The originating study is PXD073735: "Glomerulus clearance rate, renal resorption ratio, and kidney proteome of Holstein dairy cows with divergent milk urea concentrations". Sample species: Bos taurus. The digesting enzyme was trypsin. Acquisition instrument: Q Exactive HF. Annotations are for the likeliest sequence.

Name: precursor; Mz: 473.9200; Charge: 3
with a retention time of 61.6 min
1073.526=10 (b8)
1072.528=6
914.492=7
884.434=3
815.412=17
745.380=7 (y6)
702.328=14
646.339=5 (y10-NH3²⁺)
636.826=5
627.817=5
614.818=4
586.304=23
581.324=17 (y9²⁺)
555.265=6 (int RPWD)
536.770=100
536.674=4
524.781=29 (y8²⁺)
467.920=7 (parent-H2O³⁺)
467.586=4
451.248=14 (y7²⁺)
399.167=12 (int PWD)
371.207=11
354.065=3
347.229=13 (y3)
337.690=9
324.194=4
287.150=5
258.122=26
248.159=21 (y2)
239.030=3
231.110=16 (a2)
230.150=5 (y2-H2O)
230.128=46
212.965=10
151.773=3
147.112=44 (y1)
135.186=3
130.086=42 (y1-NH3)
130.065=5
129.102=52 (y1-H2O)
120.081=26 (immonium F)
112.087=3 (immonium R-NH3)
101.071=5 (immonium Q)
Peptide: [Gln->pyro-Glu]-QFLFRPWDVTK
Match confidence: almost certain
Modifications: cyclisation to pyroglutamate on the N-terminus
Formula: C70H98N16O16
Monoisotopic mass: 1418.7347 Da
Precursor error: +2.5 ppm
Explained intensity: 51%
Cleavages seen: 7 of 10
Species: Bos taurus
Observed mass: 1418.738 Da
Order taken from the database: Q1-F2, P6-D8